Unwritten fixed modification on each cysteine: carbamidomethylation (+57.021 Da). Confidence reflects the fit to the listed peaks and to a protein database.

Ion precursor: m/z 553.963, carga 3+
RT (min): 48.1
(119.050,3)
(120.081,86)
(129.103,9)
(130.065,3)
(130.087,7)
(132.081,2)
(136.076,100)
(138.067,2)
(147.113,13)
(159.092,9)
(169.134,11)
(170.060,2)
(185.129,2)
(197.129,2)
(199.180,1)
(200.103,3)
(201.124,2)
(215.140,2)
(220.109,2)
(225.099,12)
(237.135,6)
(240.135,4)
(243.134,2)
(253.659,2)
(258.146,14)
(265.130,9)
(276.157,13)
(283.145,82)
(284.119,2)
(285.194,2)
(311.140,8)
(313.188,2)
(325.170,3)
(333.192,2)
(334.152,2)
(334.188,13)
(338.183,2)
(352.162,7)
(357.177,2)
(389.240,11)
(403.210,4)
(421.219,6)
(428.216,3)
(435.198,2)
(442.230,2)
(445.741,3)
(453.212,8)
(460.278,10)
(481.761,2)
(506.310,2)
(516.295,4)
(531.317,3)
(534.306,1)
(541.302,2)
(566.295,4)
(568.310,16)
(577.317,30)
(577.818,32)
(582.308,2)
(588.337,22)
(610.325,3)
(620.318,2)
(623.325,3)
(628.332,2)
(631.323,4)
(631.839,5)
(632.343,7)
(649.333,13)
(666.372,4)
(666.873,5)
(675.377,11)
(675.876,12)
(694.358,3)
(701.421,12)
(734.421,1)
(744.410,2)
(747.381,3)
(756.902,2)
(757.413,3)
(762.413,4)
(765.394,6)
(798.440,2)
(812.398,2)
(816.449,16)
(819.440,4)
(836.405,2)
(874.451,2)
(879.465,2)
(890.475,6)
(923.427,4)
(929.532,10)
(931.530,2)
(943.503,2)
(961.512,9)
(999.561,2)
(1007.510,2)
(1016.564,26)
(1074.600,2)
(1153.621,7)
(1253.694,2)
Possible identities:
1) FYPVHSIDIGAALEK: 0.99
Chemical formula: C78H118N18O22 | Calculated monoisotopic mass: 1658.8668 Da | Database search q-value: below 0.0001 | From protein: Chromosome 4, complete genome (FG07957.1, I1S8S9) | Location: 227-241 | Taxon: Gibberella zeae | Measured neutral mass: 1658.867 Da | Stretches of unproven order: P3-V4
Explained peaks: y1 at 147.11 | y2 at 276.16 | y3 at 389.24 | y4 at 460.28 | y5 at 531.32 | y6 at 588.34 | y7 at 701.42 | y8 at 816.45 | y9 at 929.53 | y10 at 1016.56 | y11 at 1153.62 | y11(2+) at 577.32 | y13(2+) at 675.38 | y14(2+) at 756.90 | b2 at 311.14 | y1-H2O at 129.10 | y1-NH3 at 130.09 | y2-H2O at 258.15 | y8-H2O at 798.44 | y11-H2O(2+) at 568.31 | y13-H2O(2+) at 666.37 | b6-H2O(2+) at 357.18 | a2 at 283.15 | internal PV-CO at 169.13 | internal AL at 185.13 | internal PV at 197.13 | internal GAA at 200.10 | internal SI at 201.12 | internal LE-CO at 215.14 | internal HS at 225.10 | internal VH at 237.14 | internal LE at 243.13 | internal IGAA at 313.19 | internal PVH at 334.19 | internal HSI at 338.18 | internal PVHS at 421.22 | internal HSID at 453.21 | internal PVHSI at 534.31 | internal PVHSID at 649.33 | F immonium at 120.08 | Y immonium at 136.08 | y11(2+) M+1 at 577.82 | y13-H2O(2+) M+1 at 666.87 | y13(2+) M+1 at 675.88

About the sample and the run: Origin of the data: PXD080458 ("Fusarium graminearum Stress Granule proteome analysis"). organism=Fusarium graminearum. Recorded for this sample: extract: stress granule-enriched fraction. Digestion protease: trypsin. Spectra were acquired on Q Exactive.